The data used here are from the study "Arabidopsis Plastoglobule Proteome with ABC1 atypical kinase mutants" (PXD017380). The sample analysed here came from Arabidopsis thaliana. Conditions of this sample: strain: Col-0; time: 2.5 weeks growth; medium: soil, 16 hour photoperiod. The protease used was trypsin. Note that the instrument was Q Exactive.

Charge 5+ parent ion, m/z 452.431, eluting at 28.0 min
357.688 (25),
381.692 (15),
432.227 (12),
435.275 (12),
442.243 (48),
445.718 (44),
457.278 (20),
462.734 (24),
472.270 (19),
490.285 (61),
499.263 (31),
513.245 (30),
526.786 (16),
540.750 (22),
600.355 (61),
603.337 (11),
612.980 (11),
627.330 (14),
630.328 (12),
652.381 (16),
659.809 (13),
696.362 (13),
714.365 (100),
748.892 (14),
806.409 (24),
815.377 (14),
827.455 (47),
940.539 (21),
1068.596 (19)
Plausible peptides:
1. THAISHDAGYHQLISHW(ox)LR, 70%
2. none of these, 30%
Measured neutral mass: 2257.119 Da
Assignments:
357.688 y_5(2+)
445.718 b_9(2+)
472.270 y_3-H2O
490.285 y_3
603.337 y_9(2+)
627.330 y_4
659.809 b_12(2+)
696.362 y_5-H2O
714.365 y_5
748.892 y_12(2+)
806.409 y_13(2+)
815.377 b_8-H2O
827.455 y_6
940.539 y_7
1068.596 y_8